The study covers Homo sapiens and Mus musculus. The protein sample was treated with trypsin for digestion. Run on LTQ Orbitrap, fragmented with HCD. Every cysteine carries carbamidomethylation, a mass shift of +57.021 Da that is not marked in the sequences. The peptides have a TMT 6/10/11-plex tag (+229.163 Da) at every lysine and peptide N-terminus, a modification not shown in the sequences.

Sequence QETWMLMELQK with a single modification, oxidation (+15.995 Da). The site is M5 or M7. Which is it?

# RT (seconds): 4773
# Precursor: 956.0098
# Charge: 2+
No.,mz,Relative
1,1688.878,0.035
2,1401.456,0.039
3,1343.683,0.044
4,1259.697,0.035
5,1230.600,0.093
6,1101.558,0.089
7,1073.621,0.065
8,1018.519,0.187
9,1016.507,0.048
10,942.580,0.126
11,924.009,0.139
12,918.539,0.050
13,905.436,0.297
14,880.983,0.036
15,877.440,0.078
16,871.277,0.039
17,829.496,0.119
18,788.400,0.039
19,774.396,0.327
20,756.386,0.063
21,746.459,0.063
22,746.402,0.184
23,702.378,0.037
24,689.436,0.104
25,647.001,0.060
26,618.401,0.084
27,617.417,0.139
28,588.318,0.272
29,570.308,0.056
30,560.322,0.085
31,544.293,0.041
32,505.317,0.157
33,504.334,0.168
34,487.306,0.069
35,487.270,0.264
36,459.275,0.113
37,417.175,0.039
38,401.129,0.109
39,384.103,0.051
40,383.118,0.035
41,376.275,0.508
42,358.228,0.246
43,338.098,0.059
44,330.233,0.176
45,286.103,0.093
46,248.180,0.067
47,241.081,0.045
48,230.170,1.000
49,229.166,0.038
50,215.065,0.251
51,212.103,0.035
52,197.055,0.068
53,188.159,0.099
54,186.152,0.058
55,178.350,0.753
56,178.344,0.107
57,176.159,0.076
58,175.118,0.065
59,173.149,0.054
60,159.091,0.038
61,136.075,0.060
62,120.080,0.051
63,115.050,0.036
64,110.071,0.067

QETWMLM[Oxidation]ELQK, with M7 as the site. M7 accounts for b5+ at 905.436 and b6+ at 1018.519, which M5 cannot do.

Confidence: firm, 99%
Fragment annotation: 230.170 is whole tag | 376.275 is y1+ | 774.396 is b4+ | 905.436 is b5+ | 588.318 is b3+ | 487.270 is b2+ | 358.228 is b1+ | 1018.519 is b6+ | 746.402 is a4+ | 330.233 is a1+ | 504.334 is y2+ | 924.009 is prec-CH4SO++ | 617.417 is y3+ | 942.580 is y6-CH4SO+ | 829.496 is y5-CH4SO+ | 459.275 is a2+ | 1230.600 is b8-CH4SO+ | 1101.558 is b7-CH4SO+ | 560.322 is a3+ | 877.440 is a5+ | 487.306 is y2-NH3+ | 1073.621 is y7-CH4SO+ | 756.386 is b4-H2O+ | 746.459 is y4+ | 570.308 is b3-H2O+ | 1343.683 is b9-CH4SO+ | 417.175 is internal-ETW | 159.091 is immonium W | 1259.697 is y8-CH4SO+